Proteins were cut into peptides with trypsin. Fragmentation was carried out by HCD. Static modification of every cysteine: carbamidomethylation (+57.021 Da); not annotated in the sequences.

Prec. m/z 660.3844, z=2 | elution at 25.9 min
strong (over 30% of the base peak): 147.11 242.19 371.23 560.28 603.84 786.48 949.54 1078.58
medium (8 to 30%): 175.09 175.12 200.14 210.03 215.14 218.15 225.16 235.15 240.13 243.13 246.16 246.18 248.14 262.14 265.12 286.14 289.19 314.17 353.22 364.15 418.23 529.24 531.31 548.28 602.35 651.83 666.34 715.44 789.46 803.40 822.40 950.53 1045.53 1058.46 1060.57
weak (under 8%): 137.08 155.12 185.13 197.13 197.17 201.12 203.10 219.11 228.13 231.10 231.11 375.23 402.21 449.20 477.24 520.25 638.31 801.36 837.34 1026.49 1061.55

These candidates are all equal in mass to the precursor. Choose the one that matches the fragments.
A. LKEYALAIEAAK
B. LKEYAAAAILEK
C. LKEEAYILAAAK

Candidate A. Match counts for b and y ions: 14 for A, 8 for B and 9 for C.

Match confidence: 99%
Peaks accounted for: 147.11 y1; 185.13 int AL; 200.14 y2-18; 201.12 y2-17; 215.14 int IE-28; 218.15 y2; 225.16 b2-17; 242.19 b2; 243.13 int IE; 289.19 y3; 314.17 int AIE; 353.22 b3-18; 364.15 int EYA; 371.23 b3; 418.23 y4; 477.24 int EYAL; 531.31 y5; 602.35 y6; 603.84 y11^2; 715.44 y7; 786.48 y8; 789.46 b7; 949.54 y9; 1060.57 y10-18; 1061.55 y10-17; 1078.58 y10